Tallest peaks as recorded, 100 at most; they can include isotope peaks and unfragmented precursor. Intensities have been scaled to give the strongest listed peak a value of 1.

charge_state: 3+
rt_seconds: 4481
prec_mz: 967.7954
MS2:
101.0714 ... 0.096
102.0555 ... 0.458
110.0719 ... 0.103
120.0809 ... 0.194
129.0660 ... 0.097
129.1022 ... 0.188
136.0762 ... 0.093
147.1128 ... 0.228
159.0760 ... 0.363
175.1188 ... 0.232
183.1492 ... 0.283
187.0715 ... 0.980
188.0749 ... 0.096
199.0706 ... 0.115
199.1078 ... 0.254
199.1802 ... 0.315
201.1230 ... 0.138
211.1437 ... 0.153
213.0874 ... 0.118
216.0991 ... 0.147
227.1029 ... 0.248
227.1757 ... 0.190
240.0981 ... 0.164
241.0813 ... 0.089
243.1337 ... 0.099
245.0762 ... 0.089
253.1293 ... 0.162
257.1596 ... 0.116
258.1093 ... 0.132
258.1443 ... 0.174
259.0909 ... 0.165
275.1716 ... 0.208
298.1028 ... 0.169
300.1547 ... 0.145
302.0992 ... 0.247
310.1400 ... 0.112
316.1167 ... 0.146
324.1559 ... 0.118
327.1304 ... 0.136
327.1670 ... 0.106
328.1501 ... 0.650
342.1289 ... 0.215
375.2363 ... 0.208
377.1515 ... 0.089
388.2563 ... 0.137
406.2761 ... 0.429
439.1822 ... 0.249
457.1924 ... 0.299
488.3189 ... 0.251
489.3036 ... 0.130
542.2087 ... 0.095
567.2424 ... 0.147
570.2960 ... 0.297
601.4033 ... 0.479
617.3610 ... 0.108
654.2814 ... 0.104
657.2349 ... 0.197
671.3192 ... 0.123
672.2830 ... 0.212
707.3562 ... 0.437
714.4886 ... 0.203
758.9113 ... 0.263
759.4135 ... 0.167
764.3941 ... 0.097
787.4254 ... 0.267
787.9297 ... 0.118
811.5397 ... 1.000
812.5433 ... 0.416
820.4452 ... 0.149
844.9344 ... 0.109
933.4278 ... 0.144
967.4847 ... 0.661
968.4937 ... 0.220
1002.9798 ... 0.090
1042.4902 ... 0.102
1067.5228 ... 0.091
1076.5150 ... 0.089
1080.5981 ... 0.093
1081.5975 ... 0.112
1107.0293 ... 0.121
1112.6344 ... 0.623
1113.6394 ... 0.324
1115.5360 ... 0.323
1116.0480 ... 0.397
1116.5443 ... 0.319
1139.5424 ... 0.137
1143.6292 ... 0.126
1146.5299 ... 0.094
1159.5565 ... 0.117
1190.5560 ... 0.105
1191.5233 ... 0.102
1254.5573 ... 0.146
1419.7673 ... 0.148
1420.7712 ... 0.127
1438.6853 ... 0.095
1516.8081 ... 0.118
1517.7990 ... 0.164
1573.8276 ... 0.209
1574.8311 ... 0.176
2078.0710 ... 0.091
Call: (fo)-IGEEQSPEDAEDGPPELLFIHGGHTAK
Confidence in the match: 80%
Neutral mass: 2900.364 Da
Peak annotations: Q immonium = 101.07, E immonium = 102.06, H immonium = 110.07, F immonium = 120.08, y1-H2O = 129.10, y1 = 147.11, b2 = 199.11, y2-NH3 = 201.12, a3 = 300.15, int(EDG) = 302.10, b3-H2O = 310.14, int(PPE) = 324.16, b3 = 328.15, int(PED) = 342.13, b4-H2O = 439.18, b4 = 457.19, int(PEDAE) = 542.21, b5-H2O = 567.24, y6 = 570.30, b6-H2O = 654.28, int(PEDAED) = 657.23, b6 = 672.28, y7 = 707.36, y14++ = 758.91, y14++ isotope = 759.41, y15++ = 787.43, y15++ isotope = 787.93, y8 = 820.45, y16++ = 844.93, y10 = 1080.60, y10 isotope = 1081.60, y21-NH3++ = 1107.03, y21++ = 1115.54, y13 = 1419.77, y13 isotope = 1420.77, y14 = 1516.81, y14 isotope = 1517.80, y15 = 1573.83, y15 isotope = 1574.83

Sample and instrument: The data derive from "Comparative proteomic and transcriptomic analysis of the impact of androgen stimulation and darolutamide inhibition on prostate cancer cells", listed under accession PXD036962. Taxon: Homo sapiens. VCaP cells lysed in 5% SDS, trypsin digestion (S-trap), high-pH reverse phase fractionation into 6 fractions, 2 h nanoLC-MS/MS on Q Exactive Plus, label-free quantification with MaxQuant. Proteins were cut into peptides with trypsin. MS/MS on Q Exactive Plus, fragmentation by HCD.